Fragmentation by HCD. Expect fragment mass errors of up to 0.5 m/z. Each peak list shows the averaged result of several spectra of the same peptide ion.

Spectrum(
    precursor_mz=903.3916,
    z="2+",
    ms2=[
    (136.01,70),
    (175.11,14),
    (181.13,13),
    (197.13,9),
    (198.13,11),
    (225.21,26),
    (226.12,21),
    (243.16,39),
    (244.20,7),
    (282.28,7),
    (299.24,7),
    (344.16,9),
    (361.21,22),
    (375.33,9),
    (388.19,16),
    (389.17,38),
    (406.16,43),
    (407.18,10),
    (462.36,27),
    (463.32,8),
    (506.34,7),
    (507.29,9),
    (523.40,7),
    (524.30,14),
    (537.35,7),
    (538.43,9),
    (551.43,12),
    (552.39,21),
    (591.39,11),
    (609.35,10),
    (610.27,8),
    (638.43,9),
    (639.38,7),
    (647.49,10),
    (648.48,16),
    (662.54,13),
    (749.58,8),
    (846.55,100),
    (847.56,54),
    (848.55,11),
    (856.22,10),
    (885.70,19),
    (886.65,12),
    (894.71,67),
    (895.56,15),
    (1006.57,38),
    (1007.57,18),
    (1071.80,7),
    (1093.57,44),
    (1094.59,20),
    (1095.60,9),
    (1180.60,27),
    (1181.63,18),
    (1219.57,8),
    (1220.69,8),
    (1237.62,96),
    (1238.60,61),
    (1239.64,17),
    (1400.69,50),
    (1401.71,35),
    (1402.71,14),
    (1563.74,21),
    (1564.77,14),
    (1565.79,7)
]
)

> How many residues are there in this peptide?
16 residues long.

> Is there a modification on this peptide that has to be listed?
Yes - carbamidomethylation on C8.

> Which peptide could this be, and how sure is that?
QNYYGSSC[Carbamidomethyl]PSAESTVR
Conf.: 99%
Competing matches: none in contention

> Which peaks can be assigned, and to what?
175.11 -> y1, 375.33 -> y3, 462.36 -> y4, 591.39 -> y5, 662.54 -> y6, 749.58 -> y7, 846.55 -> y8, 1006.57 -> y9, 1093.57 -> y10, 1180.60 -> y11, 1237.62 -> y12, 1400.69 -> y13, 1563.74 -> y14, 243.16 -> b2, 406.16 -> b3, 538.43 -> y10-H2O++, 1219.57 -> y12-H2O, 225.21 -> b2-H2O, 388.19 -> b3-H2O, 389.17 -> b3-NH3, 551.43 -> b4-H2O, 552.39 -> b4-NH3, 609.35 -> b5-NH3, 894.71 -> precursor-H2O++, 136.01 -> Y immonium, 407.18 -> b3 iso1, 463.32 -> y4 iso1, 847.56 -> y8 iso1, 1007.57 -> y9 iso1, 1094.59 -> y10 iso1, 1181.63 -> y11 iso1, 1220.69 -> y12-H2O iso1, 1238.60 -> y12 iso1, 1401.71 -> y13 iso1, 1564.77 -> y14 iso1

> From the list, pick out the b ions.
b2 and b3.

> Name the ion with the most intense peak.
m/z 846.55 is due to y8, that is, the last 8 residues (PSAESTVR), charge 1+.

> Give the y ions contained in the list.
y1, y3, y4, y5, y6, y7, y8, y9, y10, y11, y12, y13 and y14.